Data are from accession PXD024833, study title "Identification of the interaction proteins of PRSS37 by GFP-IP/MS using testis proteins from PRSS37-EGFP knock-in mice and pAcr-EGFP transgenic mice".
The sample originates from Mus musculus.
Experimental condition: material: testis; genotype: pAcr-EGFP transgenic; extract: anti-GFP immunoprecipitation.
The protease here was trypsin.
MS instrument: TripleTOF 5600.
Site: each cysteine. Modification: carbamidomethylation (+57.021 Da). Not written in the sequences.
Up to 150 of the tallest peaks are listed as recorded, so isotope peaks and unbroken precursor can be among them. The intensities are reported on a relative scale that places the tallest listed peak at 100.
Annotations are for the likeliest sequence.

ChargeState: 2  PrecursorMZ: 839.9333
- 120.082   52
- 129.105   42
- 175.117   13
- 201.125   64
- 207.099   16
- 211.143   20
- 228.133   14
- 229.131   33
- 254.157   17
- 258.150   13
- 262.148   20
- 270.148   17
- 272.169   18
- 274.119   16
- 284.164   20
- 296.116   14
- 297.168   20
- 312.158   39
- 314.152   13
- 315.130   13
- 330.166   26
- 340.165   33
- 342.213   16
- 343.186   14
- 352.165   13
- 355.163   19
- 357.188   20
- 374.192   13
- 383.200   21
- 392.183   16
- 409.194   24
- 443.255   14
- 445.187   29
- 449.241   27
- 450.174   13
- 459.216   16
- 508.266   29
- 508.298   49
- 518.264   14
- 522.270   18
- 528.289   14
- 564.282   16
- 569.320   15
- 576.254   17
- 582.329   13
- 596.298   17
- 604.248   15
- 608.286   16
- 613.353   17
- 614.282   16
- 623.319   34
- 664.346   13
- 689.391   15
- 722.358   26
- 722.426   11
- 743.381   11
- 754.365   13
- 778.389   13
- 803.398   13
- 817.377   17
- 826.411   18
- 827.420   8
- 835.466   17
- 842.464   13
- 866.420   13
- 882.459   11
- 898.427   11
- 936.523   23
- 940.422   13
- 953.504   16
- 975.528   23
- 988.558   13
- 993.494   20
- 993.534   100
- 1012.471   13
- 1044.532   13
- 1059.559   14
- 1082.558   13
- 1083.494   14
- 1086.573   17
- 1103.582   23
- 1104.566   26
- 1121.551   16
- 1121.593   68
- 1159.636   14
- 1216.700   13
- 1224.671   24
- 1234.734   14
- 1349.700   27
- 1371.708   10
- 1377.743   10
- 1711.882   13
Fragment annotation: y1 +R at 175.12, y2 +S at 262.15, y4 +VF at 508.30, y5 +D at 623.32, y7 +IV at 835.47, y8 +T at 936.52, y9 +G at 993.53, y10 +Q at 1121.59, y12 +DL at 1349.70, b3 +DLT at 330.17, b4 +D at 445.19, y9-18 at 975.53, y10-18 at 1103.58, y10-17 at 1104.57, b3-18 at 312.16, a2 at 201.13, immonium F at 120.08
What it could be:
1. DLTDLQGTIVDVFSR: 99%
Chemical formula: C73H119N19O26; Theoretical neutral mass: 1677.8574 Da; Precursor error: -3.2 ppm; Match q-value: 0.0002; Protein's organism: Mus musculus; Measured neutral mass: 1677.852 Da